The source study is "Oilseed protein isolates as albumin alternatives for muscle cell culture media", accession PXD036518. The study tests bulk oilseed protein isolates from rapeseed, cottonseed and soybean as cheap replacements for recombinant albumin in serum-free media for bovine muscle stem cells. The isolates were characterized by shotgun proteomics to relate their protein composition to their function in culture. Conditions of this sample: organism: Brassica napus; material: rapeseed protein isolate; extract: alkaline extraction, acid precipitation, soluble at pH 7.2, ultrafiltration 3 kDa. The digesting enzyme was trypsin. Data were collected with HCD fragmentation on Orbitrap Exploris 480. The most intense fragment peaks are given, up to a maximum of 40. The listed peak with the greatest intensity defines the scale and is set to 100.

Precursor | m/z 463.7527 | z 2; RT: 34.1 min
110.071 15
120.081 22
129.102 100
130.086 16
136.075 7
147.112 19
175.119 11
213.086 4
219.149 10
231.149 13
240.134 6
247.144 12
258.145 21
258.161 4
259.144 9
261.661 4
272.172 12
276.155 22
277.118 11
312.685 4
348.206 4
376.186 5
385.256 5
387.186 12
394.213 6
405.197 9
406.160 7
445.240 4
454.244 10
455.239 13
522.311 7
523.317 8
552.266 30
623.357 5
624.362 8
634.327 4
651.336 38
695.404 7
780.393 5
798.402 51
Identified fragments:
mz,ion
120.08,imm(F)
129.10,y1-H2O
130.09,y1-NH3
147.11,y1
219.15,internal-FV-CO
247.14,internal-FV
258.15,y2-H2O
258.16,b2-H2O
259.14,b2-NH3
276.16,y2
277.12,internal-FE
376.19,internal-VFE
387.19,y3-H2O
394.21,internal-FVF
405.20,y3
406.16,internal-FEE
455.24,precursor-NH3++
522.31,b4
552.27,y4
634.33,b5-NH3
651.34,y5
780.39,b6
798.40,y6
Best hit: KFVFEEK
ID confidence: 0.99
Other contenders: none
Precursor mass error: -0.1 ppm
Matched intensity: 77%
Cleavages seen: 6 of 6
Neutral mass: 925.491 Da
Residues the ladder does not order: none